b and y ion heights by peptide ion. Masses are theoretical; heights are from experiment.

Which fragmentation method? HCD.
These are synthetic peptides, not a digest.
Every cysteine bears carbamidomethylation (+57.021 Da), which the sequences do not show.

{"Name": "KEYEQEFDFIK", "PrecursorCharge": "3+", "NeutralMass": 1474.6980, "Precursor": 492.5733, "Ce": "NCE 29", "peak_list": [[147.113, 440, "y1"], [204.136, 20, "y3++"], [258.145, 210, "b2"], [260.197, 290, "y2"], [275.629, 30, "b4++"], [335.184, 150, "y5++"], [339.658, 60, "b5++"], [404.180, 60, "b6++"], [407.265, 340, "y3"], [421.208, 390, "b3"], [522.292, 820, "y4"], [550.251, 400, "b4"], [669.361, 1000, "y5"], [678.309, 230, "b5"], [798.403, 440, "y6"], [807.352, 190, "b6"], [1069.447, 20, "b8"]]}

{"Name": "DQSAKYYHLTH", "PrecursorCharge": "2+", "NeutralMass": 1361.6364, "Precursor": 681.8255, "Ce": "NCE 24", "peak_list": [[156.077, 1000, "y1"], [244.093, 270, "b2"], [257.124, 670, "y2"], [331.125, 110, "b3"], [370.208, 180, "y3"], [402.162, 50, "b4"], [481.248, 30, "y7++"], [497.225, 110, "b8++"], [507.267, 160, "y4"], [516.767, 40, "y8++"], [530.257, 30, "b5"], [553.767, 110, "b9++"], [560.283, 310, "y9++"], [604.291, 300, "b10++"], [624.312, 620, "y10++"], [670.331, 180, "y5"], [693.320, 110, "b6"], [833.394, 270, "y6"], [856.384, 130, "b7"], [961.489, 190, "y7"], [993.442, 150, "b8"], [1032.526, 100, "y8"], [1106.526, 420, "b9"], [1119.558, 220, "y9"], [1207.574, 410, "b10"]]}

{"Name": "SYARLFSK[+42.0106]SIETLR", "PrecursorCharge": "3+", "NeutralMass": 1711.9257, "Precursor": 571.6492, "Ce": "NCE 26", "peak_list": [[175.119, 20, "y1"], [251.103, 110, "b2"], [288.203, 10, "y2"], [322.140, 70, "b3"], [389.251, 80, "y3"], [444.761, 20, "y7++"], [478.241, 10, "b4"], [488.277, 10, "y8++"], [498.269, 40, "b8++"], [518.293, 320, "y4"], [541.785, 70, "b9++"], [591.325, 20, "b5"], [631.377, 120, "y5"], [696.404, 230, "y11++"], [718.409, 270, "y6"], [731.922, 1000, "y12++"], [738.393, 70, "b6"], [813.454, 50, "y13++"], [825.425, 60, "b7"], [888.515, 20, "y7"], [975.547, 50, "y8"], [995.531, 60, "b8"], [1082.563, 70, "b9"]]}

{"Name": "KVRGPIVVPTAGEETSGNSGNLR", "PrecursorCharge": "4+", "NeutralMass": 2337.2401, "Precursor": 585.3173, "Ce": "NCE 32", "peak_list": [[175.119, 763, "y1"], [288.203, 184, "y2"], [326.219, 158, "b6++"], [330.675, 26, "y6++"], [375.753, 552, "b7++"], [384.272, 26, "b3"], [402.246, 105, "y3"], [402.702, 53, "y8++"], [425.287, 789, "b8++"], [453.225, 26, "y9++"], [459.267, 526, "y4"], [473.813, 79, "b9++"], [524.337, 210, "b10++"], [541.302, 79, "b16+++"], [546.299, 632, "y5"], [559.856, 237, "b11++"], [588.367, 447, "b12++"], [651.430, 158, "b6"], [652.888, 447, "b13++"], [660.342, 474, "y6"], [704.366, 26, "y21+++"], [717.364, 1000, "y7"], [745.348, 79, "y15++"], [750.498, 526, "b7"], [804.396, 632, "y8"], [849.567, 684, "b8"], [905.444, 289, "y9"], [1034.486, 53, "y10"]]}

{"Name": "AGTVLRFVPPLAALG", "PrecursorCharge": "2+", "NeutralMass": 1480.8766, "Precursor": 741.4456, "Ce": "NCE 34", "peak_list": [[189.123, 150, "y2"], [230.114, 10, "b3"], [260.160, 20, "y3"], [422.756, 90, "b8++"], [471.282, 610, "b9++"], [519.808, 580, "b10++"], [541.334, 30, "y6"], [576.350, 240, "b11++"], [598.367, 160, "b6"], [611.869, 540, "b12++"], [638.387, 330, "y7"], [647.388, 180, "b13++"], [703.930, 10, "b14++"], [745.436, 100, "b7"], [844.504, 1000, "b8"], [941.557, 20, "b9"], [1151.693, 130, "b11"], [1222.731, 120, "b12"], [1293.768, 200, "b13"]]}

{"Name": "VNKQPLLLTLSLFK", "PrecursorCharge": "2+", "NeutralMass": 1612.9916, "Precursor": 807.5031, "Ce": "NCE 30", "peak_list": [[147.113, 60, "y1"], [214.119, 70, "b2"], [294.181, 50, "y2"], [342.214, 160, "b3"], [407.265, 30, "y3"], [470.272, 510, "b4"], [494.297, 60, "y4"], [504.316, 20, "b9++"], [607.381, 40, "y5"], [700.947, 80, "y12++"], [708.429, 80, "y6"], [757.969, 30, "y13++"], [821.513, 80, "y7"], [906.577, 20, "b8"], [934.597, 60, "y8"], [1047.681, 30, "y9"], [1144.734, 1000, "y10"], [1272.793, 150, "y11"], [1400.888, 30, "y12"]]}

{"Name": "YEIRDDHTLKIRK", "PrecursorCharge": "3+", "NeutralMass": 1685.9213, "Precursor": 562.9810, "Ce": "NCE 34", "peak_list": [[147.113, 100, "y1"], [272.700, 10, "y4++"], [293.113, 50, "b2"], [303.214, 10, "y2"], [329.242, 20, "y5++"], [379.766, 80, "y6++"], [416.298, 140, "y3"], [448.295, 130, "y7++"], [465.209, 170, "b7++"], [505.809, 50, "y8++"], [515.733, 150, "b8++"], [544.393, 230, "y4"], [562.298, 60, "b4"], [563.322, 1000, "y9++"], [572.275, 20, "b9++"], [641.373, 10, "y10++"], [657.477, 240, "y5"], [677.325, 120, "b5"], [697.915, 70, "y11++"], [758.525, 160, "y6"], [762.436, 70, "y12++"], [770.915, 20, "b12++"], [792.352, 250, "b6"], [929.411, 70, "b7"]]}

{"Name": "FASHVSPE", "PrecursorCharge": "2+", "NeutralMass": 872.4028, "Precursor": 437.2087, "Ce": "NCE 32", "peak_list": [[148.060, 40, "y1"], [219.113, 80, "b2"], [245.113, 1000, "y2"], [271.640, 20, "b5++"], [315.156, 50, "b6++"], [332.145, 80, "y3"], [363.682, 20, "b7++"], [443.204, 220, "b4"], [542.272, 170, "b5"], [568.273, 20, "y5"], [629.304, 290, "b6"], [655.305, 60, "y6"], [726.342, 50, "y7"]]}